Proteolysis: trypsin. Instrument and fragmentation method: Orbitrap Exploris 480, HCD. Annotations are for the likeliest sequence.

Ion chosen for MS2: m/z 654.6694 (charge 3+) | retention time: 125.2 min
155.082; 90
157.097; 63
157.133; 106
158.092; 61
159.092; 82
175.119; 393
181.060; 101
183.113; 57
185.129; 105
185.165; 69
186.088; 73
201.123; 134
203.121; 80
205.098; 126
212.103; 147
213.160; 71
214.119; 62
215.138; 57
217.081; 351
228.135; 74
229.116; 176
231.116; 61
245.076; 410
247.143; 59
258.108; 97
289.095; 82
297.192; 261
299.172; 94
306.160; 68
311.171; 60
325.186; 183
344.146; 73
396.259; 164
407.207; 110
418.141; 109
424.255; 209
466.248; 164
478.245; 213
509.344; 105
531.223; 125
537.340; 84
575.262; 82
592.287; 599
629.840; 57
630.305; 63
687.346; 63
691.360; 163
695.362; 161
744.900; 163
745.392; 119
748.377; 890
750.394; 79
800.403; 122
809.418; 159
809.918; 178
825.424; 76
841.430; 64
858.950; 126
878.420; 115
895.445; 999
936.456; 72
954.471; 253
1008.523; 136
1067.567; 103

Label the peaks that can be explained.
175.119 y1+, 306.160 y2+, 407.207 y3+, 478.245 y4+, 592.287 y5+, 691.360 y6+, 748.377 y7+, 895.445 y8+, 1008.523 y9+, 155.082 b2+, 212.103 b3+, 325.186 b4+, 424.255 b5+, 537.340 b6+, 825.424 b8+, 954.471 b9+, 158.092 y1-NH3+, 231.116 y4-NH3++, 575.262 y5-NH3+, 878.420 y8-NH3+, 936.456 b9-H2O+, 297.192 a4+, 396.259 a5+, 509.344 a6+, 157.097 int GV, 185.165 int IV-CO, 186.088 int NA, 205.098 int FG, 213.160 int IV, 214.119 int VN, 258.108 int QE, 289.095 int C[Carbamidomethyl]Q, 418.141 int C[Carbamidomethyl]QE, 531.223 int LC[Carbamidomethyl]QE

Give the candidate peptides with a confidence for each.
{"GPGIVLC[Carbamidomethyl]QEIFGVNATMR": 0.99}

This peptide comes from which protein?
Dienelactone hydrolase (Carboxymethylenebutenolidase) (Rmet_3321, Q1LI33), residues 26 to 43.

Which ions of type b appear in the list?
b2, b3, b4, b5, b6, b8 and b9.